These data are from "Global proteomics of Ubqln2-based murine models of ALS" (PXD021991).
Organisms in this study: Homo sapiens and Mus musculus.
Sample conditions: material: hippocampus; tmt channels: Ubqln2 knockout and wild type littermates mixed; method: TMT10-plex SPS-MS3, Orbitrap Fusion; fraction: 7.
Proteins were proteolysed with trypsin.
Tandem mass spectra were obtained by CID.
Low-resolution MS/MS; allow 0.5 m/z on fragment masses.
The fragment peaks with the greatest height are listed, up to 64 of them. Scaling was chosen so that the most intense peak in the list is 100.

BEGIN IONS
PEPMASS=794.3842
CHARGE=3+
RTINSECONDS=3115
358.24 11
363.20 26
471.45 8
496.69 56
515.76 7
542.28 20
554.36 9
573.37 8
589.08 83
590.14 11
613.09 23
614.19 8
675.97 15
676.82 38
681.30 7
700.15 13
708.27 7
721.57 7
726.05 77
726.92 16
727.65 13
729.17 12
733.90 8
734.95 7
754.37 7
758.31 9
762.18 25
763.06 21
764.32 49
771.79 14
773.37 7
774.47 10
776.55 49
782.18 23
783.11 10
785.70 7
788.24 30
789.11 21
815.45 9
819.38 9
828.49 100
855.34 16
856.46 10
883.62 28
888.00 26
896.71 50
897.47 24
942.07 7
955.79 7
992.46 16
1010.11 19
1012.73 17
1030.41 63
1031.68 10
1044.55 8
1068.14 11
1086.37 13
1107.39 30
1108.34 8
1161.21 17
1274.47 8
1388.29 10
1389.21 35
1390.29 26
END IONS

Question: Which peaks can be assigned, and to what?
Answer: 363.20: y3 +STR; 589.08: y5 +PE; 726.05: y6 +H; 855.34: y7 +E; 992.46: y8 +H; 496.69: y8++; 1107.39: y9 +D; 554.36: y9++; 675.97: y11++ +MI; 733.90: y12++ +D; 955.79: y17++; 1012.73: y18++ +L; 542.28: b3 +(+229.16)-QLA; 613.09: b4 +A; 700.15: b5 +S; 1030.41: b8 +SQD; 515.76: b8++; 1161.21: b9 +M; 1274.47: b10 +I; 764.32: b12++ +DH; 828.49: b13++ +E; 896.71: b14++ +H; 1010.11: b16++ +PE; 708.27: y6-H2O; 819.38: b13-H2O++; 888.00: b14-H2O++; 788.24: p-H2O+++; 590.14: y5 isotope; 614.19: b4 isotope; 726.92: y6 isotope; 856.46: y7 isotope; 1108.34: y9 isotope

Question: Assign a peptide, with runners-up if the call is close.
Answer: (+229.16)-QLAASSQDMIDHEHPESTR [very high, 99%]